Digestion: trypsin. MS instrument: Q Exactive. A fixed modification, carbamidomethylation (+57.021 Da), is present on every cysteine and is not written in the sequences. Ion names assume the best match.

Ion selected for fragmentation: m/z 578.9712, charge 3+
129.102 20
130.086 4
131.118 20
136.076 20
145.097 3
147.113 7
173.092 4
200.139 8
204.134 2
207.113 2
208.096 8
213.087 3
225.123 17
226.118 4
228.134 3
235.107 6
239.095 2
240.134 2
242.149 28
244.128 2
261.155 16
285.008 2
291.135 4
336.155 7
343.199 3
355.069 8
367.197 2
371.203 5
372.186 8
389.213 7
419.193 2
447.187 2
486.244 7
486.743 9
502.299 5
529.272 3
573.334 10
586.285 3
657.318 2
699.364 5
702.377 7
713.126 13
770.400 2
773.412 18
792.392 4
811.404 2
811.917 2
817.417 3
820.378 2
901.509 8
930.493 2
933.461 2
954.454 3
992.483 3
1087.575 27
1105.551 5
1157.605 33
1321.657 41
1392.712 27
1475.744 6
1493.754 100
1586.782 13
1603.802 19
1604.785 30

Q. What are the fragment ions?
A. y1 +K (147.113); y2 +N (261.155); y3 +Q (389.213); y4 +I (502.299); y5 +A (573.334); y6 +E (702.377); y7 +A (773.412); y8 +K (901.509); y10 +GE (1087.575); y12 +YA (1321.657); y13 +A (1392.712); y14 +T (1493.754); y15²⁺ +Q (811.404); b2 +LQ (242.149); b3 +T (343.199); y1-H2O (129.102); y1-NH3 (130.086); y2-NH3 (244.128); y3-H2O (371.203); y3-NH3 (372.186); y14-H2O (1475.744); y15-H2O (1603.802); y15-NH3 (1604.785); b2-NH3 (225.123); int. TA-CO (145.097); int. TA (173.092); int. KA (200.139); int. AY-CO (207.113); int. AY (235.107); int. TAY (336.155); immonium Y (136.076)

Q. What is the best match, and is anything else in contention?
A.
- LQTAYAGEKAEAIQNK (99%)